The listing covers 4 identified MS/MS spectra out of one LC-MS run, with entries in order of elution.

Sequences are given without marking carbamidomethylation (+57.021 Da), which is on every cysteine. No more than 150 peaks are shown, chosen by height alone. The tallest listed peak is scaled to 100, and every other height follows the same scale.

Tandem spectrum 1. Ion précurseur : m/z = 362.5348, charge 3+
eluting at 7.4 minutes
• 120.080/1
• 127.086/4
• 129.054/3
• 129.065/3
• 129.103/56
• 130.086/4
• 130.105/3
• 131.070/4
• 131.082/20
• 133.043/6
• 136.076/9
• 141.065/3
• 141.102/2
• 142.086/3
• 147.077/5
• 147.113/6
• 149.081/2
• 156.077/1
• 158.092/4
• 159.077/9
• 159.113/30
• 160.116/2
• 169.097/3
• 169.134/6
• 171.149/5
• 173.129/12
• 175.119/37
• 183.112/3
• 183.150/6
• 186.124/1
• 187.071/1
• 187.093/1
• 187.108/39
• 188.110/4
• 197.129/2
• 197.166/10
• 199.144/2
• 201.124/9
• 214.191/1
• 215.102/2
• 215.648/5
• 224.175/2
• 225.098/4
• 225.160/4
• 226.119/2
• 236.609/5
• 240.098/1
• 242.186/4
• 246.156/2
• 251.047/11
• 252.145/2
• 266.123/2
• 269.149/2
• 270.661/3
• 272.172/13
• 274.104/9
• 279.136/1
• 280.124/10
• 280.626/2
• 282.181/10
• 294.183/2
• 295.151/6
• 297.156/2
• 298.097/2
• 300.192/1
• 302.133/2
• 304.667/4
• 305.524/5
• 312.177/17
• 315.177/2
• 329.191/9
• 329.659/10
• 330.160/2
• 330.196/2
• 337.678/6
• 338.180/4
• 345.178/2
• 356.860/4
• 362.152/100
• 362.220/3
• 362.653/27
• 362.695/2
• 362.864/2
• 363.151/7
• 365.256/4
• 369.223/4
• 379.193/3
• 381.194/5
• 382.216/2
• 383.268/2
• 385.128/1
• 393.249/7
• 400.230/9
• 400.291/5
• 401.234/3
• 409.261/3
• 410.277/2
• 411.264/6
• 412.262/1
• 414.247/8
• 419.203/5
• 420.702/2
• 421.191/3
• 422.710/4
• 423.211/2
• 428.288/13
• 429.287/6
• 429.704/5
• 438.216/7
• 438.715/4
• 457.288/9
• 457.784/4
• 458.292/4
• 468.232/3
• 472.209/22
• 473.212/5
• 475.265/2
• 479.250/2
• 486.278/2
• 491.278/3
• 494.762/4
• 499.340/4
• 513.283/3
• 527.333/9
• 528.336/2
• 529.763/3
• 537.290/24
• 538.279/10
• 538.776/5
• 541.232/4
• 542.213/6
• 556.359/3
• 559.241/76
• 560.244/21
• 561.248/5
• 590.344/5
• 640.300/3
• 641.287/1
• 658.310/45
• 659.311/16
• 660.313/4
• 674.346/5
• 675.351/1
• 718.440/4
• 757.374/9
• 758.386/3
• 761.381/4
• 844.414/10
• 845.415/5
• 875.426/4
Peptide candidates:
- KLSVVSCHR (confidence 99%)
Matched peaks: 175.119 y1; 312.177 y2; 472.209 y3; 236.609 y3^2+; 559.241 y4; 280.124 y4^2+; 658.310 y5; 329.659 y5^2+; 757.374 y6; 379.193 y6^2+; 844.414 y7; 422.710 y7^2+; 479.250 y8^2+; 242.186 b2; 428.288 b4; 158.092 y1-NH3; 295.151 y2-NH3; 541.232 y4-H2O; 542.213 y4-NH3; 640.300 y5-H2O; 641.287 y5-NH3; 224.175 b2-H2O; 225.160 b2-NH3; 410.277 b4-H2O; 411.264 b4-NH3; 214.191 a2; 400.291 a4; 356.860 p-NH3^3+; 282.181 internal LSV-H2O; 300.192 internal LSV; 385.128 internal SCH; 133.043 immonium C(cam); 280.626 y4^2+ M+1; 330.160 y5^2+ M+1; 423.211 y7^2+ M+1; 473.212 y3 M+1; 560.244 y4 M+1; 561.248 y4 M+2; 659.311 y5 M+1; 660.313 y5 M+2; 845.415 y7 M+1

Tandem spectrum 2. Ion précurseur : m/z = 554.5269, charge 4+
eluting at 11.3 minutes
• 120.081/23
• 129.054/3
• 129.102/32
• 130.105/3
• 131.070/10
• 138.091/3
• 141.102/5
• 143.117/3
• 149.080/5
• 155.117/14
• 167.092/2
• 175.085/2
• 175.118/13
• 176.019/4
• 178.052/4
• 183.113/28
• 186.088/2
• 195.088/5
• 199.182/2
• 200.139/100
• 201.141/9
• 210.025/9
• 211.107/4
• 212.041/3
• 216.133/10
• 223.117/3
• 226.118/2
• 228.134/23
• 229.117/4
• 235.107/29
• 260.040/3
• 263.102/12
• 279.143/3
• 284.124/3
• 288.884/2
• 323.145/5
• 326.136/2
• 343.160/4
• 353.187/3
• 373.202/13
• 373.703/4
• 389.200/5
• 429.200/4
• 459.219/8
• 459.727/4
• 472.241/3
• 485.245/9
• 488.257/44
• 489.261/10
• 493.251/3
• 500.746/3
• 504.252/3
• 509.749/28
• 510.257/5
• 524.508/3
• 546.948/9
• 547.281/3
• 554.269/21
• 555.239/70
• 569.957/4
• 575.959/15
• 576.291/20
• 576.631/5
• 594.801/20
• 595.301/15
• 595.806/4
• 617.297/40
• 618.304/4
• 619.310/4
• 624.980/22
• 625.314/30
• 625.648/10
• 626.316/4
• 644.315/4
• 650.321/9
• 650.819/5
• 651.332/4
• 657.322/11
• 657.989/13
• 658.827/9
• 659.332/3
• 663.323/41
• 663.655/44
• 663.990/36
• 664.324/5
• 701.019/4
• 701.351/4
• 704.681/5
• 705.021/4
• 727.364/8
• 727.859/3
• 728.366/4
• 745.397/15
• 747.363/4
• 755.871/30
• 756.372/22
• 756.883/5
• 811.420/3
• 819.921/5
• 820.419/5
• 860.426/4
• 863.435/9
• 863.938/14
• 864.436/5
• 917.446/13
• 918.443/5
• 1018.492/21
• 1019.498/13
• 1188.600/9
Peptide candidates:
- NLDFSKGHQGITGDKEGQQR (confidence 99%)
Matched peaks: 175.118 y1; 488.257 y4; 617.297 y5; 745.397 y6; 373.202 y6^2+; 860.426 y7; 917.446 y8; 459.219 y8^2+; 1018.492 y9; 509.749 y9^2+; 1188.600 y11; 594.801 y11^2+; 658.827 y12^2+; 727.364 y13^2+; 485.245 y13^3+; 755.871 y14^2+; 504.252 y14^3+; 819.921 y15^2+; 546.948 y15^3+; 863.435 y16^2+; 575.959 y16^3+; 624.980 y17^3+; 663.323 y18^3+; 701.019 y19^3+; 228.134 b2; 343.160 b3; 353.187 b6^2+; 500.746 y9-H2O^2+; 650.321 y12-NH3^2+; 747.363 y14-NH3^2+; 211.107 b2-NH3; 326.136 b3-NH3; 200.139 a2; 167.092 internal GH-CO; 186.088 internal QG; 195.088 internal GH; 216.133 internal SK; 229.117 internal LD; 235.107 internal FS; 263.102 internal DF; 323.145 internal GHQ; 120.081 immonium F; 201.141 a2 M+1; 373.703 y6^2+ M+1; 489.261 y4 M+1; 547.281 y15^3+ M+1; 576.291 y16^3+ M+1; 595.301 y11^2+ M+1; 595.806 y11^2+ M+2; 618.304 y5 M+1; 625.314 y17^3+ M+1; 625.648 y17^3+ M+2; 650.819 y12-NH3^2+ M+1; 659.332 y12^2+ M+1; 663.655 y18^3+ M+1; 663.990 y18^3+ M+2; 664.324 y18^3+ M+3; 701.351 y19^3+ M+1; 756.372 y14^2+ M+1; 820.419 y15^2+ M+1; 863.938 y16^2+ M+1; 864.436 y16^2+ M+2; 918.443 y8 M+1; 1019.498 y9 M+1

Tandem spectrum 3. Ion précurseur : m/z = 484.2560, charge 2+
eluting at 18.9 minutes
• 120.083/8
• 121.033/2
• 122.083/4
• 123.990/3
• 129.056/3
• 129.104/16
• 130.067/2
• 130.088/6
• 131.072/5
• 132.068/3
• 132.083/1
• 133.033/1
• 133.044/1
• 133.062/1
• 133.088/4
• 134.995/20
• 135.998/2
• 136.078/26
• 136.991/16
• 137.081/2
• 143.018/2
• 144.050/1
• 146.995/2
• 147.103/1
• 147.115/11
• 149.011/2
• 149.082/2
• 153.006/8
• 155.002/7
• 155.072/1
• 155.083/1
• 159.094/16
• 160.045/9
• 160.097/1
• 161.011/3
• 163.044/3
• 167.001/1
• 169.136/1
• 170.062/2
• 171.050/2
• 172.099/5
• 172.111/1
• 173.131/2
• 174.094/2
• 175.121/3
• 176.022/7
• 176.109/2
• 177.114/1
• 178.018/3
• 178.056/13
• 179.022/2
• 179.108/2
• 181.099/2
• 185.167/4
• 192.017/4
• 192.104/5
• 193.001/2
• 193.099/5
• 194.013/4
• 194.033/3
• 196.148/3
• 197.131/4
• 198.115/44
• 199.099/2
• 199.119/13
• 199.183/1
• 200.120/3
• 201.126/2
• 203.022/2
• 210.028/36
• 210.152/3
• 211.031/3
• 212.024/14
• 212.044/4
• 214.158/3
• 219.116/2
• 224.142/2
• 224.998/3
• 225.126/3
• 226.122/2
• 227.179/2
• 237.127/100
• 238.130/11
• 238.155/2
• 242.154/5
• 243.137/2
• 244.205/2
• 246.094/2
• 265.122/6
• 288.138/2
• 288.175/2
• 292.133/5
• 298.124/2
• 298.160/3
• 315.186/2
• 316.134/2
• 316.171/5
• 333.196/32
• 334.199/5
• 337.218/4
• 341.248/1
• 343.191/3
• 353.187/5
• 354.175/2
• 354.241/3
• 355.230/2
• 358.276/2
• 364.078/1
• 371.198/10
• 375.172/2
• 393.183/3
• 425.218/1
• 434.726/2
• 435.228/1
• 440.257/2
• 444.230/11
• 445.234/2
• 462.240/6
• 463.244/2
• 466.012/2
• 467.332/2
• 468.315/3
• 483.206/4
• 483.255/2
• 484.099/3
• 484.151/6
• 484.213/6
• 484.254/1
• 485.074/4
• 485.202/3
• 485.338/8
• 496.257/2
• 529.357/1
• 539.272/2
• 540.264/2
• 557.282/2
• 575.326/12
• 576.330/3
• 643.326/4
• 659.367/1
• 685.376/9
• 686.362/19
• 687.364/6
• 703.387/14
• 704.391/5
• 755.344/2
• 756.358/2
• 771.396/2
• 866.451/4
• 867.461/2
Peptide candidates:
- TYQLEWK (confidence 90%)
Matched peaks: 147.115 y1; 333.196 y2; 462.240 y3; 575.326 y4; 703.387 y5; 866.451 y6; 265.122 b2; 393.183 b3; 129.104 y1-H2O; 130.088 y1-NH3; 315.186 y2-H2O; 316.171 y2-NH3; 444.230 y3-H2O; 685.376 y5-H2O; 686.362 y5-NH3; 343.191 y5-H2O^2+; 425.218 y6-NH3^2+; 375.172 b3-H2O; 237.127 a2; 484.254 p^2+; 214.158 internal QL-CO; 225.126 internal LE-H2O; 242.154 internal QL; 243.137 internal LE; 288.138 internal EW-CO; 292.133 internal YQ; 298.124 internal EW-H2O; 316.134 internal EW; 353.187 internal QLE-H2O; 371.198 internal QLE; 557.282 internal QLEW; 136.078 immonium Y; 159.094 immonium W; 137.081 immonium Y M+1; 160.097 immonium W M+1; 238.130 a2 M+1; 334.199 y2 M+1; 445.234 y3-H2O M+1; 463.244 y3 M+1; 576.330 y4 M+1; 687.364 y5-NH3 M+1; 704.391 y5 M+1; 867.461 y6 M+1

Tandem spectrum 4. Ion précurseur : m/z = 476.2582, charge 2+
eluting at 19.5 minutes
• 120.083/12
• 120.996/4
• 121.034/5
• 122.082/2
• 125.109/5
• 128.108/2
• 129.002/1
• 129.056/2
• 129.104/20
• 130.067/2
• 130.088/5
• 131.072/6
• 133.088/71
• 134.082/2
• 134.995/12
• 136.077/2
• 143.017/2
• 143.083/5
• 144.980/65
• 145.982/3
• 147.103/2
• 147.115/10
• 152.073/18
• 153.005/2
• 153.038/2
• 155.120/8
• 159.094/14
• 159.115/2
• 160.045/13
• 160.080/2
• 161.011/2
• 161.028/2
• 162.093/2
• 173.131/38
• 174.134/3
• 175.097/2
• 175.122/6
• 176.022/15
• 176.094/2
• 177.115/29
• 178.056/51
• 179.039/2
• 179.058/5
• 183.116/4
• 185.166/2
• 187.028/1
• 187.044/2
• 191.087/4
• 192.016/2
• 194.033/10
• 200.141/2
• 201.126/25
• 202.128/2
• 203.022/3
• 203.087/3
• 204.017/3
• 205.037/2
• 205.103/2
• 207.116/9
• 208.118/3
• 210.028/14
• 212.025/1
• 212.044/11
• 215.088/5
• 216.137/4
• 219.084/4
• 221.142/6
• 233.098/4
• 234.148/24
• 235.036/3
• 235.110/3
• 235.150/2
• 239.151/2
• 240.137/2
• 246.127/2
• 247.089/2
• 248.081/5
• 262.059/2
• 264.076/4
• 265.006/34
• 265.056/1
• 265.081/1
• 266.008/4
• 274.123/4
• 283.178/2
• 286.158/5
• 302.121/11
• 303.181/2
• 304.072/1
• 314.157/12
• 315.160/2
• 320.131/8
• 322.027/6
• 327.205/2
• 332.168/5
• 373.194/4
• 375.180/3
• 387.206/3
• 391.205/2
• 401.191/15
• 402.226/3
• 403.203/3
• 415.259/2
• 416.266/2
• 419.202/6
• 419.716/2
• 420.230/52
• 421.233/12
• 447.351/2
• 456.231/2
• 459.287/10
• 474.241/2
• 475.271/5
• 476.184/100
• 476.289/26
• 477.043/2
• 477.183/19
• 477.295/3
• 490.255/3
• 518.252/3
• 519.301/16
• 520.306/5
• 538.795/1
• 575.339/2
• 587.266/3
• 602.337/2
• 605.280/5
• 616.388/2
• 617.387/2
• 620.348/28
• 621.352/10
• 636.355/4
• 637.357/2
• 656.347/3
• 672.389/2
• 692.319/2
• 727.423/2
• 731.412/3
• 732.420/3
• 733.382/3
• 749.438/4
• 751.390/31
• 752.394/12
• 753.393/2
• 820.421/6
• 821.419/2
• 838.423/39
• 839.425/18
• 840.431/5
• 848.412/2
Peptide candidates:
- LSMTVWSK (confidence 90%)
Matched peaks: 147.115 y1; 234.148 y2; 420.230 y3; 519.301 y4; 620.348 y5; 751.390 y6; 838.423 y7; 419.716 y7^2+; 201.126 b2; 332.168 b3; 129.104 y1-H2O; 130.088 y1-NH3; 216.137 y2-H2O; 403.203 y3-NH3; 602.337 y5-H2O; 733.382 y6-H2O; 820.421 y7-H2O; 183.116 b2-H2O; 314.157 b3-H2O; 173.131 a2; 302.121 internal SMT-H2O; 320.131 internal SMT; 373.194 internal VWS; 387.206 internal TVW; 419.202 internal SMTV; 474.241 internal TVWS; 518.252 internal MTVW; 159.094 immonium W; 174.134 a2 M+1; 202.128 b2 M+1; 235.150 y2 M+1; 315.160 b3-H2O M+1; 421.233 y3 M+1; 520.306 y4 M+1; 621.352 y5 M+1; 752.394 y6 M+1; 753.393 y6 M+2; 821.419 y7-H2O M+1; 839.425 y7 M+1; 840.431 y7 M+2

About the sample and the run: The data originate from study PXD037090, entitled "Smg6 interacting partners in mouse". The sample was taken from Mus musculus. Sample details: material: testis lysate; treatment: immunoprecipitation with anti-SMG7. Digestion protease: trypsin. These are HCD spectra acquired on LTQ Orbitrap Elite.